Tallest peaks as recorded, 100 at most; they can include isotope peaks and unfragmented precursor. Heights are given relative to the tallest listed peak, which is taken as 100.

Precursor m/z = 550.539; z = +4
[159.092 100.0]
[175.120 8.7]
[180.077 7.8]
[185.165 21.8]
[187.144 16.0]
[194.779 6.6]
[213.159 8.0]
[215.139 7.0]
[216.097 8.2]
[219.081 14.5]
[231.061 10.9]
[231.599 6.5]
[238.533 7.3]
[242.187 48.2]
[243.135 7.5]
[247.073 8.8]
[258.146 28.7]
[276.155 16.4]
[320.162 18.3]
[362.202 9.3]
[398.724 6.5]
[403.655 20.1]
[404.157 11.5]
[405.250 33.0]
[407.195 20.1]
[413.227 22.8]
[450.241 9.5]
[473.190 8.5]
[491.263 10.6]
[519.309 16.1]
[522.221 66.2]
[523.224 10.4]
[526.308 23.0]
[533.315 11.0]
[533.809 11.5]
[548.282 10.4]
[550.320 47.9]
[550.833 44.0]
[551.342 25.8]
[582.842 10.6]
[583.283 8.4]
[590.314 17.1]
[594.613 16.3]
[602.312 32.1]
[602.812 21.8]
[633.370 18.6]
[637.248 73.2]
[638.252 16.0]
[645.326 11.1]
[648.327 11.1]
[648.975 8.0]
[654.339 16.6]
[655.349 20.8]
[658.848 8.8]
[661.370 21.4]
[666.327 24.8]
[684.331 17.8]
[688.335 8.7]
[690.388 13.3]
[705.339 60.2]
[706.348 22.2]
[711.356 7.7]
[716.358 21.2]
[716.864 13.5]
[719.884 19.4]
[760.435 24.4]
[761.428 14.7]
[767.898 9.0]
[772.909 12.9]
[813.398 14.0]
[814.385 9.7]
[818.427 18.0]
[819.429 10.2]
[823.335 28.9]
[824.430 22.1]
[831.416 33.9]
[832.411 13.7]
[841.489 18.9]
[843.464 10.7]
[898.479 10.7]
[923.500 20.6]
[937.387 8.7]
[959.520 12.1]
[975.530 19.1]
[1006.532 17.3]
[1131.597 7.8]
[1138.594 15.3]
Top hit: RQQLELDDELKSVENQVR (high)
Modifications: none
From protein: Beclin-1 (Becn1, O88597)
Protein positions: 236-253
Taxon: Mus musculus
Neutral mass: 2198.127 Da
Order taken from the database: R1-Q3, D8-L10, S12-V13, E14-V17
Annotated peaks: 175.120 (y1+) | 413.227 (b3+) | 526.308 (b4+) | 645.326 (y5+) | 655.349 (b5+) | 658.848 (y11++) | 716.358 (y12++) | 716.864 (y12++ isotope) | 772.909 (y13++) | 831.416 (y7+) | 959.520 (y8+)

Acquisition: The sample under study is from Mus musculus. Cleavage enzyme: trypsin. The measurements used Orbitrap Exploris 480 as the mass spectrometer and HCD for fragmentation.